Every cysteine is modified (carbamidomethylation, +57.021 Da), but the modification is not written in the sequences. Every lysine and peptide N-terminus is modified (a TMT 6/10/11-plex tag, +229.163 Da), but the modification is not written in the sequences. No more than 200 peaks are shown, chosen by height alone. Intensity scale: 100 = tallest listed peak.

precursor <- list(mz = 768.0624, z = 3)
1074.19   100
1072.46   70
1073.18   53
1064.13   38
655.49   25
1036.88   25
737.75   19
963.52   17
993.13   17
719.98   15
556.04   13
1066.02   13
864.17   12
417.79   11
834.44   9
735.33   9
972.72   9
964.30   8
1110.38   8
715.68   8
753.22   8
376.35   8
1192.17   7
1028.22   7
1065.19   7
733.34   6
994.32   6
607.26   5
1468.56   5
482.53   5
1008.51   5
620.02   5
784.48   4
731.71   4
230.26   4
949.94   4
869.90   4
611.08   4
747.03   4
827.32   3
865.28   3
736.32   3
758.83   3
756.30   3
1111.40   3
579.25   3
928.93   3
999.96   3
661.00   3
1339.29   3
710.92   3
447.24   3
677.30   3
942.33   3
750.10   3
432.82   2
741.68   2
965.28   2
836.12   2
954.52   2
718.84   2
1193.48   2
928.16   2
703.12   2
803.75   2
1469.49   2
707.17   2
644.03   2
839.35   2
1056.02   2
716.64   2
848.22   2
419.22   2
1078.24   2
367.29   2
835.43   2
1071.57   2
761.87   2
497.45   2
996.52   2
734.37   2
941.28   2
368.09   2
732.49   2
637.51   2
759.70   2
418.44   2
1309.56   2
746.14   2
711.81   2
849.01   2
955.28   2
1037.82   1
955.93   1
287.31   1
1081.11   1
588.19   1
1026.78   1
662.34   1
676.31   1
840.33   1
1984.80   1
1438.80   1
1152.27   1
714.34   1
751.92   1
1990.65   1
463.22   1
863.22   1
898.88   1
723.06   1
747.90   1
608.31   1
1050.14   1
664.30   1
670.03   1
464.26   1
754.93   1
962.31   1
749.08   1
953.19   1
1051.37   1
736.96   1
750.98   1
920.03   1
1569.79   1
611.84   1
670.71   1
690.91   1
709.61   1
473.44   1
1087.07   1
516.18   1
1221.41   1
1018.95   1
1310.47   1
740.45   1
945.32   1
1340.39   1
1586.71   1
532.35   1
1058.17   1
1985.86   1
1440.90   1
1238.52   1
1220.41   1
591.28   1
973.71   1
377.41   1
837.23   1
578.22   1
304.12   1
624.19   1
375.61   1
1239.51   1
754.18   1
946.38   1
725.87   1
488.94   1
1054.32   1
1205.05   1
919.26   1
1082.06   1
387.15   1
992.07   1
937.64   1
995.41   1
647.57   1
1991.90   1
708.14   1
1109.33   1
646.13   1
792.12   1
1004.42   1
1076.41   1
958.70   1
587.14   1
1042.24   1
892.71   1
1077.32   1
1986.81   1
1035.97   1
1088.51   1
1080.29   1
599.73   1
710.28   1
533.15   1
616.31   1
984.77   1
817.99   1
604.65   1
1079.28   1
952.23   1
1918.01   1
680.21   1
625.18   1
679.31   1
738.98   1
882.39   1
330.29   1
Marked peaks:
- 733.34: y2
- 834.44: y3
- 417.79: y3++
- 963.52: y4
- 1110.38: y5
- 556.04: y5++
- 620.02: y6++
- 655.49: y7++
- 719.98: y8++
- 784.48: y9++
- 1008.51: y12++
- 447.24: b2
- 607.26: b3
- 864.17: b5
- 993.13: b6
- 1064.13: b7
- 1192.17: b8
- 1339.29: b9
- 1468.56: b10
- 710.92: y8-H2O++
- 839.35: y10-H2O++
- 707.17: a4
- 608.31: b3 13C
- 734.37: y2 13C
- 835.43: y3 13C
- 865.28: b5 13C
- 994.32: b6 13C
- 1065.19: b7 13C
- 1111.40: y5 13C
- 1340.39: b9 13C
- 1469.49: b10 13C
Leading candidate: GCCQEEAQFETKK - 99%
PTMs: only the fixed ones
Formula: C89[13C]12H163N22[15N]3O31S2
Calculated mass: 2301.1702 Da
Error: -2.1 ppm
Explained intensity: 30%
Backbone bonds with an ion: 11 of 12
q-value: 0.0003
Protein: Selenoprotein F (SELENOF, O60613)
Precursor neutral mass: 2301.165 Da
Residues whose order the peaks leave open: none

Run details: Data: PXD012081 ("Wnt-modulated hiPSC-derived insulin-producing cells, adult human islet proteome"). The biological source of the sample is Homo sapiens. Experimental condition: run type: fraction series; material: hiPSC-derived pancreatic endocrine cells and adult pancreatic islets (mixed in TMT pool); extract: basic pH reversed-phase peptide fraction. The sample was digested using trypsin. Fragmentation by CID; spectra measured on Orbitrap Fusion. Fragment tolerance: 0.5 m/z.